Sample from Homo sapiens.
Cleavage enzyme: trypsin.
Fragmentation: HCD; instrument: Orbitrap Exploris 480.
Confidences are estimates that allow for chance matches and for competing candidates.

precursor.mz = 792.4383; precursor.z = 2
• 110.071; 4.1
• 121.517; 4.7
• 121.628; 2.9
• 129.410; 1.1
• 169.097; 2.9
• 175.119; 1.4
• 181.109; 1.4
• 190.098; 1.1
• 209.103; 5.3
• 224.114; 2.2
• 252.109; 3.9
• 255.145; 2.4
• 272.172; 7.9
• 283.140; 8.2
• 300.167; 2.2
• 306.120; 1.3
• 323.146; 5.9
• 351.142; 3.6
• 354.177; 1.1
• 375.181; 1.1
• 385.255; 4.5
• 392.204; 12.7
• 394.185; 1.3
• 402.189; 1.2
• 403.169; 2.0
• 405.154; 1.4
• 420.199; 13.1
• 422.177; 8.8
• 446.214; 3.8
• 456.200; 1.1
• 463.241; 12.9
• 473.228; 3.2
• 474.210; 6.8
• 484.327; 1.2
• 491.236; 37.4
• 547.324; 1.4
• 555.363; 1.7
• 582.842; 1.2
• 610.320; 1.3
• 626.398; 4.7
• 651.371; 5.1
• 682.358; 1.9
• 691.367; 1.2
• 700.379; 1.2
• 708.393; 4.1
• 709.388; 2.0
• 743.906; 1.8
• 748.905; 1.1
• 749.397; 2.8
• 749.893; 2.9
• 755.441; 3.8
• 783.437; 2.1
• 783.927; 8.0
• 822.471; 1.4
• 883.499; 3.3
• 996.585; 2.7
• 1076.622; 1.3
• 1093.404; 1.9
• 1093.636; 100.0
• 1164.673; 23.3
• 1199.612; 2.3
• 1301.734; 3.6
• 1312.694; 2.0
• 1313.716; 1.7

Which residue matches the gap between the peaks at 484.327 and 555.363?
For a gap of 71.036, the match is alanine (A), with residue mass 71.037.

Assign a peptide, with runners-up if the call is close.
PANHAPLQEAAVIPR - almost certain

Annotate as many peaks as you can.
y10 = 1093.636, b5 = 491.236, y11 = 1164.673, b4 = 420.199, a5 = 463.241, a4 = 392.204, b3 = 283.140, parent-NH3²⁺ = 783.927, y2 = 272.172, b5-NH3 = 474.210, int. ANH = 323.146, int. HA = 209.103, y12²⁺ = 651.371, y6 = 626.398, y3 = 385.255, y13²⁺ = 708.393, H immonium = 110.071, int. NH = 252.109, y7 = 755.441, y12 = 1301.734, y8 = 883.499, b5-H2O = 473.228, b2 = 169.097, y9 = 996.585, a3 = 255.145, b12 = 1199.612, int. NH-CO = 224.114, parent-H2O²⁺ = 783.437, b13 = 1312.694, b4-NH3 = 403.169, y14²⁺ = 743.906, y5 = 555.363, int. HA-CO = 181.109, y1 = 175.119, y10²⁺ = 547.324, int. ANHA = 394.185, int. PLQEAA = 610.320, y11²⁺ = 582.842, b4-H2O = 402.189, y4 = 484.327

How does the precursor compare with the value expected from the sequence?
Taking 792.4363 as the calculated m/z, the error equals +2.6 ppm.